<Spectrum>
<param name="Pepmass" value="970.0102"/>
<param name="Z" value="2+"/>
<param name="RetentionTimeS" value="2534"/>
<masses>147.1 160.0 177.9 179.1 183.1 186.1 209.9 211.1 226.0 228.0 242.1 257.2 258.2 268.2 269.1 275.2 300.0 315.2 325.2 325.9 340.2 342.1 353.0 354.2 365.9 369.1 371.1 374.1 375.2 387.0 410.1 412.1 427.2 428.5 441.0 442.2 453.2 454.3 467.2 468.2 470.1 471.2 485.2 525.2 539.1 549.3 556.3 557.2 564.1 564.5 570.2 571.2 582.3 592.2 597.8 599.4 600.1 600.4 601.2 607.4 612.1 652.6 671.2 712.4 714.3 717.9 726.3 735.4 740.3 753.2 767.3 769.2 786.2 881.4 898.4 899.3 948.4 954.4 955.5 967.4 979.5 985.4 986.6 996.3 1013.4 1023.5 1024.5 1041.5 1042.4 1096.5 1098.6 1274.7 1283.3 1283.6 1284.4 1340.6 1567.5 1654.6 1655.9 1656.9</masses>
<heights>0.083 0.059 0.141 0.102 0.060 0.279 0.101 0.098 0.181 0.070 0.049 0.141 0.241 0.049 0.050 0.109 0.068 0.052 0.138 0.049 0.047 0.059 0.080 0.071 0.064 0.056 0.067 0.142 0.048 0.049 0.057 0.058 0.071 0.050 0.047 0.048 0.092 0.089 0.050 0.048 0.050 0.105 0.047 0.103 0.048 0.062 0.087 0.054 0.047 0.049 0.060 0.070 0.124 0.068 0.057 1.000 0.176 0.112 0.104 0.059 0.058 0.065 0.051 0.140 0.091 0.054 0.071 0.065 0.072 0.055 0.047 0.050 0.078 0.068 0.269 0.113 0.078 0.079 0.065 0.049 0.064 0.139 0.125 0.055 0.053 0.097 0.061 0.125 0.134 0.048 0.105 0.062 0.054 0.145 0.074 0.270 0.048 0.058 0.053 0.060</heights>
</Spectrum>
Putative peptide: (+57.02)-KVGELQELSPSDPQVQK
Estimated probability: 0.80
Alternative assignments: nothing close
Fragment assignments: y1 +K = 147.1, y2 +Q = 275.2, y3 +V = 374.1, y5 +PQ = 599.4, y6 +D = 714.3, y8 +PS = 898.4, y9 +S = 985.4, y10 +L = 1098.6, b1 +(+57.02)-K = 186.1, b3 +VG = 342.1, b4 +E = 471.2, b6 +LQ = 712.4, b8 +EL = 954.4, b9 +S = 1041.5, b12 +PSD = 1340.6, y2-NH3 = 258.2, y4-NH3 = 485.2, y5-NH3 = 582.3, y8-NH3 = 881.4, y9-H2O = 967.4, b2-NH3 = 268.2, b3-NH3 = 325.2, b4-H2O = 453.2, b9-H2O = 1023.5, a2 = 257.2, a5 = 556.3, y3 isotope = 375.2, y8 isotope = 899.3

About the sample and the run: The protease used was trypsin. Tandem mass spectra were obtained by HCD. Fragment tolerance: 0.5 m/z.